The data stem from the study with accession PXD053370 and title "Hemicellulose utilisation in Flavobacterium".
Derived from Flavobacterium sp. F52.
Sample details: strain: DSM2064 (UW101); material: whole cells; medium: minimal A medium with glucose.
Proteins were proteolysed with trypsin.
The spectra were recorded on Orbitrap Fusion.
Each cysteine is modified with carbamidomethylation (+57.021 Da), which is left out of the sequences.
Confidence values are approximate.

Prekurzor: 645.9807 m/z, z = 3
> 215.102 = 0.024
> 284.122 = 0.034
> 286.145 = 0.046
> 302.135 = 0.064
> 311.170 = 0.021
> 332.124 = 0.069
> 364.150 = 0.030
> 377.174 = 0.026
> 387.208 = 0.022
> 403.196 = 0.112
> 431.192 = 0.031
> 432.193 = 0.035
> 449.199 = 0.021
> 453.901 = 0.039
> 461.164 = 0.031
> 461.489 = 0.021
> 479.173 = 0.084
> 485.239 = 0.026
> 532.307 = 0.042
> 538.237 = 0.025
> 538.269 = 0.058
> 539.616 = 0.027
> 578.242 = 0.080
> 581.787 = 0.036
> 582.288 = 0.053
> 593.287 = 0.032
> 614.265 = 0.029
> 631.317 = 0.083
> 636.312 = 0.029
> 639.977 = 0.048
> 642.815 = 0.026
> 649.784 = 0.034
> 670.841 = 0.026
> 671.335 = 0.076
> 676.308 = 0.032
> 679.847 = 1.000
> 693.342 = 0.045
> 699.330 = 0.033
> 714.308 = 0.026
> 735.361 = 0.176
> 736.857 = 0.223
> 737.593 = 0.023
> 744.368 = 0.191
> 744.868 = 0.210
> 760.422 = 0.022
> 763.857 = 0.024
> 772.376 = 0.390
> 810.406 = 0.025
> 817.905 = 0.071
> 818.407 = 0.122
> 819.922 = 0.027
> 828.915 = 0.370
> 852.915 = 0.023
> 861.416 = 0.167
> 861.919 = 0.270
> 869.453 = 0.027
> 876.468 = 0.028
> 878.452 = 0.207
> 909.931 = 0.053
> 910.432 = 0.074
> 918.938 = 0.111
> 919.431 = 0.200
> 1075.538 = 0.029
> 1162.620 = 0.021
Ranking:
* VDSFEPVSSNNDLKEQK: 0.99
Modified residues: none
Formula: C82H130N22O32
Precursor error: -1.0 ppm
Measured neutral mass: 1934.920 Da
Order not shown by the fragments: S9-N11, D12-L13, K14-K17
Explained peaks: 679.847 (y12^2), 861.919 (y15^2 13C), 744.868 (y13^2 13C), 744.368 (y13^2), 735.361 (y13-H2O^2), 861.416 (y15^2), 818.407 (y14^2 13C), 918.938 (y16^2), 479.173 (DSFE internal), 631.317 (y11^2), 578.242 (b5), 671.335 (y12-NH3^2), 910.432 (y16-NH3^2), 817.905 (y14^2), 302.135 (b3), 538.269 (y9^2), 909.931 (y16-H2O^2), 639.977 (precursor-H2O^3), 532.307 (y4), 581.787 (y10^2), 284.122 (b3-H2O), 431.192 (b4-H2O), 364.150 (SFE internal), 1075.538 (y9), 670.841 (y12-H2O^2), 215.102 (b2), 852.915 (y15-NH3^2), 760.422 (y6), 449.199 (b4)